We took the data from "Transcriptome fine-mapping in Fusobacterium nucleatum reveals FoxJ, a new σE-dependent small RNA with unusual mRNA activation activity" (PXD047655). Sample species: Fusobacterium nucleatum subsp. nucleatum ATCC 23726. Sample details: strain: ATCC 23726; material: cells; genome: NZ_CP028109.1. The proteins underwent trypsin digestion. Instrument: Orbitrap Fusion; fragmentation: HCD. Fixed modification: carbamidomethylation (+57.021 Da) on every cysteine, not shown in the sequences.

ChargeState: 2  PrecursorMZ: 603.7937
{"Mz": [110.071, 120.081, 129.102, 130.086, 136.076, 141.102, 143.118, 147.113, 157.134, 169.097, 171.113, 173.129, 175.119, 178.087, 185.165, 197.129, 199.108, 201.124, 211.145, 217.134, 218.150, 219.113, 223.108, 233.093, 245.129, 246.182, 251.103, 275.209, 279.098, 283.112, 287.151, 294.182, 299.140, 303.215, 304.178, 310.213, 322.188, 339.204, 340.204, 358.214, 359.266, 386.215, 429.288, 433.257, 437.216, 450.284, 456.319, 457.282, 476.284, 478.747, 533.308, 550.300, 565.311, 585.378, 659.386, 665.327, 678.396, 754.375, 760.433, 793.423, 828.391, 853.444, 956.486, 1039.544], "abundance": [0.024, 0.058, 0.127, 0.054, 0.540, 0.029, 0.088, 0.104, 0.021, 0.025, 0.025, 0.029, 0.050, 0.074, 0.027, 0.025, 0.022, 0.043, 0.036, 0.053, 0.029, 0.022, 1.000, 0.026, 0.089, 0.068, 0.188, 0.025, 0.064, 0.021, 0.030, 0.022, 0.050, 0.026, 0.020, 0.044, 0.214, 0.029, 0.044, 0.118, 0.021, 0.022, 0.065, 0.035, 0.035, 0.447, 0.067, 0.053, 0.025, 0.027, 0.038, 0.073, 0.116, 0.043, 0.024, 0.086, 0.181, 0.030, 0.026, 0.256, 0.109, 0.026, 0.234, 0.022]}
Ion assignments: 147.113: y1; 303.215: y2; 450.284: y3; 565.311: y4; 678.396: y5; 793.423: y6; 956.486: y7; 478.747: y7^2; 251.103: b2; 129.102: y1-H2O; 130.086: y1-NH3; 433.257: y3-NH3; 233.093: b2-H2O; 223.108: a2; 279.098: int(YD); 304.178: int(FR); 120.081: immonium F; 136.076: immonium Y
Best match: SYYDIDFRK
Est. probability: 0.99
Elemental formula: C56H79N13O17 | Monoisotopic mass: 1205.5717 Da | Error: +1.0 ppm | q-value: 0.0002